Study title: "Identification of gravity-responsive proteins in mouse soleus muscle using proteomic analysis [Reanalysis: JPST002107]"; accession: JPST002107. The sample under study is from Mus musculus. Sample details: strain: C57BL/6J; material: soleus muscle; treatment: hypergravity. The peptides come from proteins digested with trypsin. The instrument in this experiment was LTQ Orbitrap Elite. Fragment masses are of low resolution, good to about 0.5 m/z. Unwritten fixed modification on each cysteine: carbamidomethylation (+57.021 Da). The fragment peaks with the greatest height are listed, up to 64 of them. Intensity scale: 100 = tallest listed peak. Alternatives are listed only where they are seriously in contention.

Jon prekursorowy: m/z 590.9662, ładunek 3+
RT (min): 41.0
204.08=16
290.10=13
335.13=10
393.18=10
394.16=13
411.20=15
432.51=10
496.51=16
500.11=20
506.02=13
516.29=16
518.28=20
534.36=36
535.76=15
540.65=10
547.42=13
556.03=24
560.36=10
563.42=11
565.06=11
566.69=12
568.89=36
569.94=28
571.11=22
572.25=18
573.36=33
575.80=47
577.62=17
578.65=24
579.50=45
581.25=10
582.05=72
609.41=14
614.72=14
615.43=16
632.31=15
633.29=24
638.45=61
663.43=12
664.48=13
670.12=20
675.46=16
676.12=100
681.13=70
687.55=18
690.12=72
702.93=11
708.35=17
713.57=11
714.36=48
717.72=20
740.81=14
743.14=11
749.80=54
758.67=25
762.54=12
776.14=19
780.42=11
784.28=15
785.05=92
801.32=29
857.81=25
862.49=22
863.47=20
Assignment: unassigned